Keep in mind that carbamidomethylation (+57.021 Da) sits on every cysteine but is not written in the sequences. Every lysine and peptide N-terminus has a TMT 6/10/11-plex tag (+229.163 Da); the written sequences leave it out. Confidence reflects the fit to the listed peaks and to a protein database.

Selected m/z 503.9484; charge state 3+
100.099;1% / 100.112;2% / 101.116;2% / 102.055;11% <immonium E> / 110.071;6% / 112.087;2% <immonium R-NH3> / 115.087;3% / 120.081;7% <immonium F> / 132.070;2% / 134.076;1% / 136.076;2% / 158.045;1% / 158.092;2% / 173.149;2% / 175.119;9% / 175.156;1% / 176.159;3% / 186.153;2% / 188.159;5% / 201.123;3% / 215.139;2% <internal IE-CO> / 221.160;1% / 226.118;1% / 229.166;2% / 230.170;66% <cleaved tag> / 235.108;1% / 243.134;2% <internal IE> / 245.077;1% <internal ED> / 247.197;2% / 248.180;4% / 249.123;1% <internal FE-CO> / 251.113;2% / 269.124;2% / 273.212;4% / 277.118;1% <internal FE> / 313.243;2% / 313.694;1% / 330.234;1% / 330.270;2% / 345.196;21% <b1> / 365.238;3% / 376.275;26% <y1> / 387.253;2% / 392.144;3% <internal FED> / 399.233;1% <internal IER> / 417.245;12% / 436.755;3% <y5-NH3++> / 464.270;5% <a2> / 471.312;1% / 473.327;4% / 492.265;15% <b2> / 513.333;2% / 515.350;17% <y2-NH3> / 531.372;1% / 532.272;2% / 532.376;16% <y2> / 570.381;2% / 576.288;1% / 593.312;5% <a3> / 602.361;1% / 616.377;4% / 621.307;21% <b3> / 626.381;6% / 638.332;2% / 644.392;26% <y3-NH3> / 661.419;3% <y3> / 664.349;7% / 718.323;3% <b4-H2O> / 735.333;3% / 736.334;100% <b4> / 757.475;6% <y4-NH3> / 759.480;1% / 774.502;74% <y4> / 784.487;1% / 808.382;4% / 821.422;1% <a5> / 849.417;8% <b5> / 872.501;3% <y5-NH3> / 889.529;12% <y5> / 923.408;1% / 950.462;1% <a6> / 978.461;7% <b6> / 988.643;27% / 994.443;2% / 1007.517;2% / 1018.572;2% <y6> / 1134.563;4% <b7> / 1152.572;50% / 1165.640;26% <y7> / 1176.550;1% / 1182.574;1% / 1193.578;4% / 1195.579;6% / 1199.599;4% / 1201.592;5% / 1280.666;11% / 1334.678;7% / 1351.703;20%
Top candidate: DFEDIERK - 99%
Mods: only the fixed ones
Chemical formula: C61[13C]8H110N14[15N]2O21
Calculated monoisotopic mass: 1508.8241 Da
Intensity explained: 65%
Bonds covered: 7 of 7
Order taken from the database: none

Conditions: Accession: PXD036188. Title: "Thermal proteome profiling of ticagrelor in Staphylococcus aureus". The specimen is from Staphylococcus aureus. Sample details: tmt mix: ticagrelor doses and temperatures (2D thermal proteome profiling). The protein sample was treated with trypsin for digestion. Data acquired on Q Exactive.